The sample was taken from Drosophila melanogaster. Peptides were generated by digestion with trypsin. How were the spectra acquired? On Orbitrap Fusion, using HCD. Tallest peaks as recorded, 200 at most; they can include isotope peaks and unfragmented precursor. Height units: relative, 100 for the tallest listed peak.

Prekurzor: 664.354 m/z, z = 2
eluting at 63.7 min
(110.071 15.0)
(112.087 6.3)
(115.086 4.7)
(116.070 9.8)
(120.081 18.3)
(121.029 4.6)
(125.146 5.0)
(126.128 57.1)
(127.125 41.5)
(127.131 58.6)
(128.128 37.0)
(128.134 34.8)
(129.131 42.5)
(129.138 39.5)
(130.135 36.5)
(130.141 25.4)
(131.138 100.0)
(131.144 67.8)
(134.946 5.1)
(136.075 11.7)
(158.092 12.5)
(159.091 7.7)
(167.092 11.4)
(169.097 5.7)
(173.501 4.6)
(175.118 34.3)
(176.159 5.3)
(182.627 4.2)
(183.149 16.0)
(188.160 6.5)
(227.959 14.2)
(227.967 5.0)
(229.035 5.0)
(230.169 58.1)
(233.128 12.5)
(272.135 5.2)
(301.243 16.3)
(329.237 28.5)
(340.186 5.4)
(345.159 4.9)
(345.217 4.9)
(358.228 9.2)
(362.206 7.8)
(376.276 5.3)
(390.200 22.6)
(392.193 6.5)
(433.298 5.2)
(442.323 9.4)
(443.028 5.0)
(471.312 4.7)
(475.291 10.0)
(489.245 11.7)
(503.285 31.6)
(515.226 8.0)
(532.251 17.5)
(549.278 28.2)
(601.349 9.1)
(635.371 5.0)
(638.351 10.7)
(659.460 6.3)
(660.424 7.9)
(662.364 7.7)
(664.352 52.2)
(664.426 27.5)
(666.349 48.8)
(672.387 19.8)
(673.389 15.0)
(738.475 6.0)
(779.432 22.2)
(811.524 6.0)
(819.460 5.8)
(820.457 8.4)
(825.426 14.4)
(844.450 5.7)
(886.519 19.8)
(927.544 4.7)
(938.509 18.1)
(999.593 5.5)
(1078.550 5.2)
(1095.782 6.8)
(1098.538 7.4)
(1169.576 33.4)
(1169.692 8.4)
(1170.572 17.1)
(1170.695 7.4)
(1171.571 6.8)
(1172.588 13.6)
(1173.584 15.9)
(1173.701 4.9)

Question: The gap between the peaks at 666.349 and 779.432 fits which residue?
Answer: It works out to 113.083, which fits leucine or isoleucine (L/I) (residue mass 113.084).

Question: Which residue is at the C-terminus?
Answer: That is arginine (R).

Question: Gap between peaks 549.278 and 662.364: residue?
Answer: The gap amounts to 113.086; the matching residue is leucine or isoleucine (L/I) at residue mass 113.084.

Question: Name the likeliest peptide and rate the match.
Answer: {"[+229.1629]-C[+57.0215]LYIPYGGR": "firm, 99%"}

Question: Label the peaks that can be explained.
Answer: reporter ion at 131.14, reporter ion at 131.14, reporter ion at 127.13, tag ion at 230.17, reporter ion at 126.13, precursor^2 at 664.35, b3 at 666.35, reporter ion at 129.13, reporter ion at 127.13, reporter ion at 129.14, reporter ion at 128.13, reporter ion at 130.14, reporter ion at 128.13, y1 at 175.12, b2 at 503.29, y5 at 549.28, reporter ion at 130.14, b1 at 390.20, b4 at 779.43, y8 at 938.51, y5-NH3 at 532.25, y7 at 825.43, y1-NH3 at 158.09, Imm-Y at 136.08, a3 at 638.35, a2 at 475.29, a1 at 362.21, y6 at 662.36, Imm-R-NH3 at 112.09, b7-H2O at 1078.55, y3-NH3 at 272.14

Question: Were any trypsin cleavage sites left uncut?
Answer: No missed sites.

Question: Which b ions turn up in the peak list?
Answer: b1, b2, b3 and b4.

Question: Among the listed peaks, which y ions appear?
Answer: y1, y5, y6, y7 and y8.